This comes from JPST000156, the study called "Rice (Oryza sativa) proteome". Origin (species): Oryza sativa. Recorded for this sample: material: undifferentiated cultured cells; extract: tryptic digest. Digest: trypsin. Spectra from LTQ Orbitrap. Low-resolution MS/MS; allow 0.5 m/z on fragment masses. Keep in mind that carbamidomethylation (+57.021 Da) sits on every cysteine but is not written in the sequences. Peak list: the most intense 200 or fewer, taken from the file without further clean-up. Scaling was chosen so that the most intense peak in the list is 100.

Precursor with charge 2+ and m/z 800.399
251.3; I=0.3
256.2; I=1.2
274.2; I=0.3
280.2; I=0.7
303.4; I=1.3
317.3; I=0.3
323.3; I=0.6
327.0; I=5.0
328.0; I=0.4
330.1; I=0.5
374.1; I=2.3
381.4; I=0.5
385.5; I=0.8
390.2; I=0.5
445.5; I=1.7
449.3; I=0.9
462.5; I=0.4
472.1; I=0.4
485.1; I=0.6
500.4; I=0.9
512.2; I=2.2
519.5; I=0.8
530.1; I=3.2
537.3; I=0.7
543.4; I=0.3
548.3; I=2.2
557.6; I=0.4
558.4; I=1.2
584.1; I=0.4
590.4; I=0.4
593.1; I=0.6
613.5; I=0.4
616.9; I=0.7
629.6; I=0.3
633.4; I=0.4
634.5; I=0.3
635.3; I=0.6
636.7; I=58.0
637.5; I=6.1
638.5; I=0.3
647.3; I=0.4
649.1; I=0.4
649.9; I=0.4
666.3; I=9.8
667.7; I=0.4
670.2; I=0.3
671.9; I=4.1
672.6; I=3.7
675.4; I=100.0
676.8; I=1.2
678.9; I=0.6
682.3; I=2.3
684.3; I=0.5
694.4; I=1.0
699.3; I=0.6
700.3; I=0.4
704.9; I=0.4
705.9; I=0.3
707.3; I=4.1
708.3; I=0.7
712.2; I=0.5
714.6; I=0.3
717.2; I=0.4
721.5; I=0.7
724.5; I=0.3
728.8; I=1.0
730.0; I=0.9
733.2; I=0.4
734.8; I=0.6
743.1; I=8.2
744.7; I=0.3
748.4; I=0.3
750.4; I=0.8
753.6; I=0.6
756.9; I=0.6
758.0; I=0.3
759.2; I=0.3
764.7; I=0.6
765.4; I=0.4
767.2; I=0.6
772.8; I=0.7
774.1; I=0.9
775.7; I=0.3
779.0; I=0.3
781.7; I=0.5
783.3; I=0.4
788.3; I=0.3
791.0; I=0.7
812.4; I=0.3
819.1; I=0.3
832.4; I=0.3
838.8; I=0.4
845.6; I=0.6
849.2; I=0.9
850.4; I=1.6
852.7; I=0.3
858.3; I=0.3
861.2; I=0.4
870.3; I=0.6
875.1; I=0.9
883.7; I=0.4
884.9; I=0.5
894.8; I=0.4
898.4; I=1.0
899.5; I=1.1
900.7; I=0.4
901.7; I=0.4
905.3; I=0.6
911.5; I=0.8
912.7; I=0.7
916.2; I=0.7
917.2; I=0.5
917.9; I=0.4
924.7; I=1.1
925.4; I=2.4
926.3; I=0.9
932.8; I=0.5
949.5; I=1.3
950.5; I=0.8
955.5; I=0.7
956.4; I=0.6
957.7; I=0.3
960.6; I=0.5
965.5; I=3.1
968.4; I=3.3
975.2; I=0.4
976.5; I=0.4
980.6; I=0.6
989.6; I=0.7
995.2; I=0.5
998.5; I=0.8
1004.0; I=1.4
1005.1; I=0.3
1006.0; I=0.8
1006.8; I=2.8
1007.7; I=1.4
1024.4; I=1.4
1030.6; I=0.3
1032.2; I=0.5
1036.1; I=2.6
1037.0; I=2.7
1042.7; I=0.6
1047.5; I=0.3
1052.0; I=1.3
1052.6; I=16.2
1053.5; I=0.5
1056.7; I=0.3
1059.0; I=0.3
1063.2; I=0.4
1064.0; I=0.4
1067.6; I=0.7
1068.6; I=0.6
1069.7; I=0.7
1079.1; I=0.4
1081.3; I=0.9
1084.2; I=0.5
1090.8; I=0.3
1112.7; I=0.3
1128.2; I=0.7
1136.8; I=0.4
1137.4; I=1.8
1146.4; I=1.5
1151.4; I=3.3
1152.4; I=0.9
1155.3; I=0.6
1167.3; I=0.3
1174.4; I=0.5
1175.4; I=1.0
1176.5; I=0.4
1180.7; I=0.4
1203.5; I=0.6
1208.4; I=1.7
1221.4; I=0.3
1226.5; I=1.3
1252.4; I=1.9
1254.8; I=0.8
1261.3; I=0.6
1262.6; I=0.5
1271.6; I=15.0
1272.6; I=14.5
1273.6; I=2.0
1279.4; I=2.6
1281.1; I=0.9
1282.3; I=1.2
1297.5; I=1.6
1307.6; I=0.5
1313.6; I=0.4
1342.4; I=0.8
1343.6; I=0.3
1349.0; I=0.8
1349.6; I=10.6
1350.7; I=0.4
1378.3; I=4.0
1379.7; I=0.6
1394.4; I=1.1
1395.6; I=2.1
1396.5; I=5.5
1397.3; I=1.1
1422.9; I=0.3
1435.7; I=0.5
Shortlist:
1. SYPTVSDEYLAAVGK (confidence 0.99)
Monoisotopic mass: 1598.7828 Da
Explained intensity: 39%
Bonds covered: 6 of 14
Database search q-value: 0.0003
Organism: Oryza sativa
Precursor neutral mass: 1598.783 Da
Order taken from the database: S1-Y2, P3-T4, D7-A11, A12-V13, G14-K15
Peak annotations:
374.1 y4
530.1 b5-H2O
548.3 b5
666.3 y13-H2O++
675.4 y13++
965.5 y9
1052.6 y10
1053.5 y10 13C
1151.4 y11
1152.4 y11 13C
1279.4 b12-H2O
1349.6 y13
1350.7 y13 13C
1396.5 b13
1397.3 b13 13C